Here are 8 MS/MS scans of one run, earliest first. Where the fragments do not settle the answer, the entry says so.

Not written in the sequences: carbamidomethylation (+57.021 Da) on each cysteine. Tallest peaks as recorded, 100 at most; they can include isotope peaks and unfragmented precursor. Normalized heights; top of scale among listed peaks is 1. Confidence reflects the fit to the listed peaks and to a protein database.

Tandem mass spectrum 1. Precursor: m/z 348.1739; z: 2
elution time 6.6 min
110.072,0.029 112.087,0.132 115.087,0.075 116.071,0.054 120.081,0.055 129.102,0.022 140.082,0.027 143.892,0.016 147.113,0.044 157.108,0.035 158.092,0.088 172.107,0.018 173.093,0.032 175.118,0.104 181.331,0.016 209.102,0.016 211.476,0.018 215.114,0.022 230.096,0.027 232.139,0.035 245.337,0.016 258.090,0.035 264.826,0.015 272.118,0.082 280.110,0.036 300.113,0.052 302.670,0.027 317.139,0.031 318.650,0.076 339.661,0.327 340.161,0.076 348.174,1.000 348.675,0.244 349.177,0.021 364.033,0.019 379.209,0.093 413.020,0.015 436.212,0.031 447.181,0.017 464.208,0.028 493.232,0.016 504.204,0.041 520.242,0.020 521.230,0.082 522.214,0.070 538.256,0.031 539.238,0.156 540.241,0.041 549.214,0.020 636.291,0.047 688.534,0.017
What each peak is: none made
Proposed peptide: unknown

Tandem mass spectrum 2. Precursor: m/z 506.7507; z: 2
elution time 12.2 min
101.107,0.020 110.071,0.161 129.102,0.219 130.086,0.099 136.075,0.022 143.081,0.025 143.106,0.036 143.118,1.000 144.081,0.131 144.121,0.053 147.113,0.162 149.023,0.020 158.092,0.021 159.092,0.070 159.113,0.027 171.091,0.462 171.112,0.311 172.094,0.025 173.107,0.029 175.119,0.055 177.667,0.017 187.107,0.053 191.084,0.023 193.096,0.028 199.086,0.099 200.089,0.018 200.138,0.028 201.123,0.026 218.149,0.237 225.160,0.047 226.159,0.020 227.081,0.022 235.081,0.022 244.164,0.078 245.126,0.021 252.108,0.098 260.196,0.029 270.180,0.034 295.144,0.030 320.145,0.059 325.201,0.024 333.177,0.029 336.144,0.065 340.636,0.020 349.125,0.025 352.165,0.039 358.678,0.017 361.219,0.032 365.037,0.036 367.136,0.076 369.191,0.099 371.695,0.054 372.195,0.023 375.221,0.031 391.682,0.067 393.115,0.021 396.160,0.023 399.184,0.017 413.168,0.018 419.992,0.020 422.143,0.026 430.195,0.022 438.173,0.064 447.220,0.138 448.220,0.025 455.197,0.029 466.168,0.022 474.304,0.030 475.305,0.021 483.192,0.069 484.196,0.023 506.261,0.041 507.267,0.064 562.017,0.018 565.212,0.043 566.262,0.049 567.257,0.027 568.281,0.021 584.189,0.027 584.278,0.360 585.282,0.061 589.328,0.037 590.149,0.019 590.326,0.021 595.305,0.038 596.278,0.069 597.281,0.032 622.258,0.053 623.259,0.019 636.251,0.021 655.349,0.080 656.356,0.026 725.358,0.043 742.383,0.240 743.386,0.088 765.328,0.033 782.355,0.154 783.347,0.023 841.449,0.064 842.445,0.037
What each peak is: none made
Proposed peptide: unknown

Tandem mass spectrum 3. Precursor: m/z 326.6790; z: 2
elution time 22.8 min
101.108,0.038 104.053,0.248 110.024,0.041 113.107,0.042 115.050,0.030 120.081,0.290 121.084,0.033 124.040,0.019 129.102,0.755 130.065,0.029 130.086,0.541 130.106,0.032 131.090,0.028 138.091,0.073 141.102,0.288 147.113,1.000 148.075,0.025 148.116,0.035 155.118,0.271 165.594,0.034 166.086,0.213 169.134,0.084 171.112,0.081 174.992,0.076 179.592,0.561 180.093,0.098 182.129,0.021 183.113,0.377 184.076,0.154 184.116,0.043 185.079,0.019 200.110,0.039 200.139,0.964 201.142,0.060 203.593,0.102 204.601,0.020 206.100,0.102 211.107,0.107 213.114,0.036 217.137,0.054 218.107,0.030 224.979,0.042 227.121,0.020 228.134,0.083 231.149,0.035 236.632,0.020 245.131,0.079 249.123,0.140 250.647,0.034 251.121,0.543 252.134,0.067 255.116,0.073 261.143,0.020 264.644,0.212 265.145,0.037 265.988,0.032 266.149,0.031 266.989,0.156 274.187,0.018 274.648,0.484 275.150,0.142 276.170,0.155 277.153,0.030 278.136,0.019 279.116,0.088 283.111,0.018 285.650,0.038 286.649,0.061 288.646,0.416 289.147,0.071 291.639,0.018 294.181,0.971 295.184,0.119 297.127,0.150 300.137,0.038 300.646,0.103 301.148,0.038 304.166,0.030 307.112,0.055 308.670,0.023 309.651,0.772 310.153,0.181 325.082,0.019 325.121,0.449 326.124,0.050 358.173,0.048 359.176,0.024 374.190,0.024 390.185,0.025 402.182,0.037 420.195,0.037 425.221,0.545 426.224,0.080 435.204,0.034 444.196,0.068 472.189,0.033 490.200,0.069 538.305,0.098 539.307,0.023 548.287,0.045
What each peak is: none made
Proposed peptide: unassigned

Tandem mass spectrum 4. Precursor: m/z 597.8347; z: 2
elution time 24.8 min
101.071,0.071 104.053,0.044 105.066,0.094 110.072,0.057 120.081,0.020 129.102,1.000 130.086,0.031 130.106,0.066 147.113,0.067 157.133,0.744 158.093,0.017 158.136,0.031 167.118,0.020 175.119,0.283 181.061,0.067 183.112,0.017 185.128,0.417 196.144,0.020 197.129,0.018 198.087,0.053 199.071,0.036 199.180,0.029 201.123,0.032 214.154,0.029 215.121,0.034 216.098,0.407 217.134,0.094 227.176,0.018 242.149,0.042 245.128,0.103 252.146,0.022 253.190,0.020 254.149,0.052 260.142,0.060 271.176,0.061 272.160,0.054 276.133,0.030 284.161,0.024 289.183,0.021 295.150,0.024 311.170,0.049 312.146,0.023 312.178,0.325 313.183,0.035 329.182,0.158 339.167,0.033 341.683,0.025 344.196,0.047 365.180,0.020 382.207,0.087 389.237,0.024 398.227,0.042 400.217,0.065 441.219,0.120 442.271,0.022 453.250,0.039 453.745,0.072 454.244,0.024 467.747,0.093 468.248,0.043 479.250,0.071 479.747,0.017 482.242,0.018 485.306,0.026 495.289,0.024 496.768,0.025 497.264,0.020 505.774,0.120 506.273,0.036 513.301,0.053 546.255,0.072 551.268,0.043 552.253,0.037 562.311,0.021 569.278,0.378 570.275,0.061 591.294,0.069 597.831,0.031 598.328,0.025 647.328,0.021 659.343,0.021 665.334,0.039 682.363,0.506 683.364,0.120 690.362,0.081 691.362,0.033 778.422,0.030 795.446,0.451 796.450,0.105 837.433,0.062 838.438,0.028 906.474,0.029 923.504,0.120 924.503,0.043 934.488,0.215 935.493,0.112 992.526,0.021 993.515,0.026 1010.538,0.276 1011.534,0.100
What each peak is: none made
Proposed peptide: unknown

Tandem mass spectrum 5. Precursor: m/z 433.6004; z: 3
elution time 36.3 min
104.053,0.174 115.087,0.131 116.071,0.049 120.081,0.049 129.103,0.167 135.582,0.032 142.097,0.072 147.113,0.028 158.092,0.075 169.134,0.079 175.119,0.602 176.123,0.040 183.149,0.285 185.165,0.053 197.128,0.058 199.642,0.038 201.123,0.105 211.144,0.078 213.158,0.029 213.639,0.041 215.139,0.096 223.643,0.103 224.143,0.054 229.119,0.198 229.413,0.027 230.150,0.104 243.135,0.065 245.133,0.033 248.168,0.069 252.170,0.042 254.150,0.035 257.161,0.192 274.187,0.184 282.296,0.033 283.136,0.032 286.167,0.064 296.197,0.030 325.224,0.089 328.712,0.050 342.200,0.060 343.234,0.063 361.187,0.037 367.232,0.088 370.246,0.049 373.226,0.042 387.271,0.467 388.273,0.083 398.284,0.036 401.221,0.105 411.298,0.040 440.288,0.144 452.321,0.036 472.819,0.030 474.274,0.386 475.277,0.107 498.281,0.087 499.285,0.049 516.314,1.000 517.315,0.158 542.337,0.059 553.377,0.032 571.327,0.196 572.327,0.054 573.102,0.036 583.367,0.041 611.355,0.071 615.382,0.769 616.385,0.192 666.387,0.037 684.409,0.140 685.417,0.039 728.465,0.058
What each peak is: 175.12 y1 +R, 274.19 y2 +V, 387.27 y3 +I, 516.31 y4 +E, 615.38 y5 +V, 728.47 y6 +I, 230.15 b2 +TK, 343.23 b3 +L, 474.27 b4 +M, 571.33 b5 +P, 286.17 b5^2+, 684.41 b6 +I, 158.09 y1-NH3, 257.16 y2-NH3, 370.25 y3-NH3, 325.22 b3-H2O, 183.15 int(PI-CO), 185.17 int(IV-CO), 201.12 int(VE-CO), 211.14 int(PI), 213.16 int(IV), 215.14 int(EI-CO), 229.12 int(VE), 243.14 int(EI), 245.13 int(LM), 342.20 int(IVE), 373.23 int(KLM), 104.05 immonium M, 176.12 y1 M+1, 388.27 y3 M+1, 475.28 b4 M+1, 517.32 y4 M+1, 572.33 b5 M+1, 616.39 y5 M+1, 685.42 b6 M+1
Proposed peptide: TKLMPIVEIVR
How sure: secure, 99%

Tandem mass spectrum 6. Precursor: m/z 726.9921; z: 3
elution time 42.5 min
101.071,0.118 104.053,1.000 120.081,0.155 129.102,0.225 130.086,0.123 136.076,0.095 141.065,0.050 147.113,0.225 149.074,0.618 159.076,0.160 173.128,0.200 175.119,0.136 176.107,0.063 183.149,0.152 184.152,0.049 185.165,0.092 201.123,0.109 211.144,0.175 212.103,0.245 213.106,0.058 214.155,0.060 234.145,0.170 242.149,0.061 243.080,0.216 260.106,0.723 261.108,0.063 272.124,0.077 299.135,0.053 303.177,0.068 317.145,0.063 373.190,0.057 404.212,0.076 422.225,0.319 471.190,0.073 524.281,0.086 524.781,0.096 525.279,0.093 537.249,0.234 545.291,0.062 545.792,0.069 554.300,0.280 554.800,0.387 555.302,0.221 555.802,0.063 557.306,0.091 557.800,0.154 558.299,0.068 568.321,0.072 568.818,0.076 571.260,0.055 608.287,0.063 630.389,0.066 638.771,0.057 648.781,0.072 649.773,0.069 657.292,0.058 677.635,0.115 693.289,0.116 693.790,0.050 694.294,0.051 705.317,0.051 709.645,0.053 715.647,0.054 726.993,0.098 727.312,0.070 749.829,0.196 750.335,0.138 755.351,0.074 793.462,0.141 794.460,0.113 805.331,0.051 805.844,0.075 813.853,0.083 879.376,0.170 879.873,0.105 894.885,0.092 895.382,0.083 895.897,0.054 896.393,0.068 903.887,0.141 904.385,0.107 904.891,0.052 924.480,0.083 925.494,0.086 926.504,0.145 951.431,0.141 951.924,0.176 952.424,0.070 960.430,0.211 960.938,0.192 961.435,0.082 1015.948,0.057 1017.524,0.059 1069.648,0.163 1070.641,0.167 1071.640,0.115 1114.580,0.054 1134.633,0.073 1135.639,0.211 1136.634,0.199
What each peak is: none made
Proposed peptide: unidentified

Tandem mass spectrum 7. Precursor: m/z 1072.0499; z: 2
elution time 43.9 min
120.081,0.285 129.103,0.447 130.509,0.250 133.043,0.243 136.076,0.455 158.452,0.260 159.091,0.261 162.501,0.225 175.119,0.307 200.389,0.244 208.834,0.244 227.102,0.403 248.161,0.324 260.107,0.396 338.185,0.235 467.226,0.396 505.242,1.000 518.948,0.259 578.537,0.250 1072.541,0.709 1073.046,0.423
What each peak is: none made
Proposed peptide: no reliable match

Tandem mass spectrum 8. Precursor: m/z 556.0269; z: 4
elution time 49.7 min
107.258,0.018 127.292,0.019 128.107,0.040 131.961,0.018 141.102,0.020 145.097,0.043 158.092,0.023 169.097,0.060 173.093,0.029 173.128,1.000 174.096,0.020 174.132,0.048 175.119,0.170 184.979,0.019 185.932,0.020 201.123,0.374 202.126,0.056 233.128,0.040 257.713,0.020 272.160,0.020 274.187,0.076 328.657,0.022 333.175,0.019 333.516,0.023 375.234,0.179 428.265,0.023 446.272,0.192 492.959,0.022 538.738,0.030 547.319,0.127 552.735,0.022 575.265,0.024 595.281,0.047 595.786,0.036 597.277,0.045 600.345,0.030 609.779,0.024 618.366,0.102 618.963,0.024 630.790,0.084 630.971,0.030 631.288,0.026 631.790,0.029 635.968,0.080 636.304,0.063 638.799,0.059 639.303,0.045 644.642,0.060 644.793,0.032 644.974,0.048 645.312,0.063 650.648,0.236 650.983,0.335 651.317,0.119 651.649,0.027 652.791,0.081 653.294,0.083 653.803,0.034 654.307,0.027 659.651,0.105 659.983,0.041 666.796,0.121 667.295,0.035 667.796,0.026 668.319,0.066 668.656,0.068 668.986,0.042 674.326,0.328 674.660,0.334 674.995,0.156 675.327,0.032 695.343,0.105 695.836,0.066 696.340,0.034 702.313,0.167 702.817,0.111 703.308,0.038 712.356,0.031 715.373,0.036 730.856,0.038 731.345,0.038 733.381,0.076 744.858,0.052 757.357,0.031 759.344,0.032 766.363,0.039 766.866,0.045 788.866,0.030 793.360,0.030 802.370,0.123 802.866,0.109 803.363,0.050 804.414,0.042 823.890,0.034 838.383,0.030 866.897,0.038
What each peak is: none made
Proposed peptide: no confident match

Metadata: Organism(s): Salmo salar. The sample: material: blood serum. Protease used: trypsin. Recorded with HCD fragmentation (instrument: Q Exactive).